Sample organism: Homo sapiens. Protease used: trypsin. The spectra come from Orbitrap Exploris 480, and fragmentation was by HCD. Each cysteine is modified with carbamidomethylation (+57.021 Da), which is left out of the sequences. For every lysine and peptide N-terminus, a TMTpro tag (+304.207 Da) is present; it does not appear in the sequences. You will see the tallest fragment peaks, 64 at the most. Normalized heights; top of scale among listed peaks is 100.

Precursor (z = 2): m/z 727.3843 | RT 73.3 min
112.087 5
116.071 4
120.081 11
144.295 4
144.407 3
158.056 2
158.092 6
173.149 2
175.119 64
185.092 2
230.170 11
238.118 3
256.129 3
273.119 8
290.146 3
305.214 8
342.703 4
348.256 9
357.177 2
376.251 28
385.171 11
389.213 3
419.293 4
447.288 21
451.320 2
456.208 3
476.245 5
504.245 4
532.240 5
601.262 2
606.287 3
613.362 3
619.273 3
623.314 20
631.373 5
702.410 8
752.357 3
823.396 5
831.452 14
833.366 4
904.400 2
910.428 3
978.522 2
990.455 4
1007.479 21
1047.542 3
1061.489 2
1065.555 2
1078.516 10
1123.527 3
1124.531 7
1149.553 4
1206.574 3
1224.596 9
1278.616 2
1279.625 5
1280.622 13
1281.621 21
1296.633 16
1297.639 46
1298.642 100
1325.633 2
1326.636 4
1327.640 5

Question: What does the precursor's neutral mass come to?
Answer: It is 1452.754 Da, since (m/z − 1.00728) × 2 gives that value.

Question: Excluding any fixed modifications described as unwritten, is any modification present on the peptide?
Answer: No, nothing to report.

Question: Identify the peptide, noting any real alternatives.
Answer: AAPSAEFSVDR
Reliability: confident

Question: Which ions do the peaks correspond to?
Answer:
imm(R-NH3)	112.087
imm(F)	120.081
y1-NH3	158.092
y1	175.119
PS internal	185.092
APS-H2O internal	238.118
APS internal	256.129
y2-NH3	273.119
y2	290.146
intact tag	305.214
a1	348.256
b1	376.251
PSAE internal	385.171
y3	389.213
a2	419.293
b2	447.288
y4	476.245
y9^2+	504.245
PSAEF internal	532.240
y5-NH3	606.287
b4-H2O	613.362
PSAEFS internal	619.273
y5	623.314
b4	631.373
b5	702.410
y6	752.357
y7	823.396
b6	831.452
y8	910.428
b7	978.522
y9-NH3	990.455
y9	1007.479
b8-H2O	1047.542
y10-NH3	1061.489
b8	1065.555
y10	1078.516